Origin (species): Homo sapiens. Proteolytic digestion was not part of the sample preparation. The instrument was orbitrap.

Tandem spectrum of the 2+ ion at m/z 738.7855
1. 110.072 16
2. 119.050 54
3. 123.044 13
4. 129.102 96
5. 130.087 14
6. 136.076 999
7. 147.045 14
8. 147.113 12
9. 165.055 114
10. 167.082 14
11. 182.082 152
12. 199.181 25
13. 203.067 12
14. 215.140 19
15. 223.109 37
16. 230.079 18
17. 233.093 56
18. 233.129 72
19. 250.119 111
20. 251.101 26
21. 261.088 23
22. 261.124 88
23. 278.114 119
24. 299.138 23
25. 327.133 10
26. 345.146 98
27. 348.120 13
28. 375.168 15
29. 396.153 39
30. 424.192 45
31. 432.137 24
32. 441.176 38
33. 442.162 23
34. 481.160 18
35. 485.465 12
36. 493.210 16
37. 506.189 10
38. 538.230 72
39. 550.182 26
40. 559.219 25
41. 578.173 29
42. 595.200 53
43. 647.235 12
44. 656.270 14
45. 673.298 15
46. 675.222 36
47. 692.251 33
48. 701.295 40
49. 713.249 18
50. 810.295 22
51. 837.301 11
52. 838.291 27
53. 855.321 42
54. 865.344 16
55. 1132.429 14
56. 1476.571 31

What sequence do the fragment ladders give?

The precursor at m/z 738.7855 with charge 2+ has a neutral mass of 1475.556 Da.

b ions: N-terminus first, starting mass one proton (1.007):
b2 251.101: +250.094 = a mass that would fit C + F, or S + Y
b4 481.160: +230.059 = a gap consistent with D + D
b5 595.200: +114.040 = N
b6 692.251: +97.051 = P
b7 855.321: +163.070 = Y
b9 1132.429: +277.108 = a mass that would fit N + Y
Interval from the last b ion to the full peptide (MH+ less H2O): 326.12 = a gap consistent with Y + Y

Partial sequence: {250.094}{230.059}NPY{277.108}{326.12}.

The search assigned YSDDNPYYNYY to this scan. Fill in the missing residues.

250.094 = YS (calculated 250.095)
230.059 = DD (calculated 230.054)
277.108 = YN (calculated 277.106)
326.12 = YY (calculated 326.127)
Whole peptide: calculated 1475.552 Da, measured 1475.556.

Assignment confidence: very high, 99%
Peak annotations:
ion	m/z
imm. Y	136.076
y1	182.082
int. SD	203.067
a2	223.109
int. DN	230.079
b2-H2O	233.093
int. PY-CO	233.129
int. YN-CO	250.119
b2	251.101
int. PY	261.124
int. YN	278.114
y2-H2O	327.133
y2	345.146
b3-H2O	348.120
int. NPY	375.168
int. SDDN	432.137
y3-H2O	441.176
y3-NH3	442.162
b4	481.160
int. NPYY	538.230
b5-NH3	578.173
b5	595.200
b6-NH3	675.222
b6	692.251
int. PYYNY	701.295
b7-H2O	837.301
b7-NH3	838.291
b7	855.321
y6-NH3	865.344
b9	1132.429
prec	1476.571